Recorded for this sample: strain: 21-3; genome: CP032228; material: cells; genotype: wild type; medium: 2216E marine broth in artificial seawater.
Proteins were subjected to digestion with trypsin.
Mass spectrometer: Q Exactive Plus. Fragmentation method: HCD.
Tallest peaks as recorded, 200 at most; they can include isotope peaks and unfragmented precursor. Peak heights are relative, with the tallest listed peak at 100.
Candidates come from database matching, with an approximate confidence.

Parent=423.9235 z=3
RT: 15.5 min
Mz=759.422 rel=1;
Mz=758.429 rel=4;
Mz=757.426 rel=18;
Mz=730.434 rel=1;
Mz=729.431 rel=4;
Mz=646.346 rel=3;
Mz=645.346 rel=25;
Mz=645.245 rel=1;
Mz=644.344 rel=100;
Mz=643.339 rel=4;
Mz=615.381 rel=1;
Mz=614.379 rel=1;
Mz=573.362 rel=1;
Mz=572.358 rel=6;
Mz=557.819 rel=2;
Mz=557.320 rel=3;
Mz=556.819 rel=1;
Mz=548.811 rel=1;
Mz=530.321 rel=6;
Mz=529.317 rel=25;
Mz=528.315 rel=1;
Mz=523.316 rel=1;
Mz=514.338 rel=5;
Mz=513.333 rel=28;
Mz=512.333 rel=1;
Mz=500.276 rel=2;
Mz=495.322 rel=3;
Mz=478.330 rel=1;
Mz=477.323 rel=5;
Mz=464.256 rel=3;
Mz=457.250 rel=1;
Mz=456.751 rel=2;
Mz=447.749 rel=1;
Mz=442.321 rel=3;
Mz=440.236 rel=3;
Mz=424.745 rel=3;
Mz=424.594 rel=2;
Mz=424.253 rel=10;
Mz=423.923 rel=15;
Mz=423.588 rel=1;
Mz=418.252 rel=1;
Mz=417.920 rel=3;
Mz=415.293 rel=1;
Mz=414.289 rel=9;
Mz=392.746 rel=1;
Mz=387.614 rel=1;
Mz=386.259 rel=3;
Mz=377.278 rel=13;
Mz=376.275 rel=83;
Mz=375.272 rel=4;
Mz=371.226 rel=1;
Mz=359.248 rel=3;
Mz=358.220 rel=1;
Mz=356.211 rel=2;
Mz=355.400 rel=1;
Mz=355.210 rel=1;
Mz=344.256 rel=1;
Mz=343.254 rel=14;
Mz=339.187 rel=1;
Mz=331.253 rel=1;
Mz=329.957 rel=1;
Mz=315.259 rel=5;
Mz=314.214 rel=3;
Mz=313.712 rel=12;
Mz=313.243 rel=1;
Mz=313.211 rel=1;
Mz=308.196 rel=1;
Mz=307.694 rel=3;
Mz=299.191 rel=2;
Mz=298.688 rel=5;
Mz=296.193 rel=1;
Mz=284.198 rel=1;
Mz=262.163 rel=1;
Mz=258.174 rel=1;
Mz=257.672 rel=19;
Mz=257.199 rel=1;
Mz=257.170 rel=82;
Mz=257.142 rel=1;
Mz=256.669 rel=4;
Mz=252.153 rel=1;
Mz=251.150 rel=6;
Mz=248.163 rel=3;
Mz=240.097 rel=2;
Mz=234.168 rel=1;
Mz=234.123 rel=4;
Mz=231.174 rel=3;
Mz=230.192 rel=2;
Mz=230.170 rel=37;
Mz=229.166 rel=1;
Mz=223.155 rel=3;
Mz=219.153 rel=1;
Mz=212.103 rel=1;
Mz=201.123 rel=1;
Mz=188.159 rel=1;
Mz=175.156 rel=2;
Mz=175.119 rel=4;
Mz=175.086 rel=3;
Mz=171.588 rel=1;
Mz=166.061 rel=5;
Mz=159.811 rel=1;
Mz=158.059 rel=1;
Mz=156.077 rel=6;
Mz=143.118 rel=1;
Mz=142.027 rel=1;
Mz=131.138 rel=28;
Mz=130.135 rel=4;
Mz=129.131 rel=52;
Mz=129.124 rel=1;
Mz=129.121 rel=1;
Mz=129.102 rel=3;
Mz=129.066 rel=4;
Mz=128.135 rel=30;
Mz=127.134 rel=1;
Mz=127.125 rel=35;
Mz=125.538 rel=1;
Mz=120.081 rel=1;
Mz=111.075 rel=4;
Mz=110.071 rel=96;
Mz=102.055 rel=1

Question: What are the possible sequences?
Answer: (tmt)-LADDLHK(tmt)
Estimated probability: 0.99
Also possible: none close

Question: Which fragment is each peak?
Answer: 376.275 (y(1)), 513.333 (y(2)), 257.170 (y(2)^2), 313.712 (y(3)^2), 371.226 (y(4)^2), 464.256 (y(6)^2), 343.254 (b(1)), 414.289 (b(2)), 529.317 (b(3)), 644.344 (b(4)), 757.426 (b(5)), 447.749 (b(6)^2), 359.248 (y(1)-17), 495.322 (y(2)-18), 315.259 (a(1)), 729.431 (a(5)), 417.920 (parent-18^3), 423.923 (parent^3), 223.155 (LH-28 internal), 251.150 (LH internal), 110.071 (immonium H), 230.170 (whole tag), 127.125 (tag reporter), 127.134 (tag reporter), 128.135 (tag reporter), 129.124 (tag reporter), 129.131 (tag reporter), 130.135 (tag reporter), 131.138 (tag reporter), 111.075 (immonium H iso1), 231.174 (whole tag iso1), 252.153 (LH internal iso1), 257.672 (y(2)^2 iso1), 258.174 (y(2)^2 iso2), 314.214 (y(3)^2 iso1), 344.256 (b(1) iso1), 377.278 (y(1) iso1), 415.293 (b(2) iso1), 418.252 (parent-18^3 iso1), 424.253 (parent^3 iso1), 514.338 (y(2) iso1), 530.321 (b(3) iso1), 645.346 (b(4) iso1), 646.346 (b(4) iso2), 730.434 (a(5) iso1), 758.429 (b(5) iso1)

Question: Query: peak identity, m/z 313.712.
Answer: m/z 313.712 = y(3)^2; the last 3 residues (LHK), charge 2+.

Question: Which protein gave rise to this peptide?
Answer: DNA polymerase I (polA, A0A3T1CE83), residues 53 to 59.

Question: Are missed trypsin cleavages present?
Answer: No, none.

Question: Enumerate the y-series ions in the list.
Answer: y1, y2, y3, y4 and y6.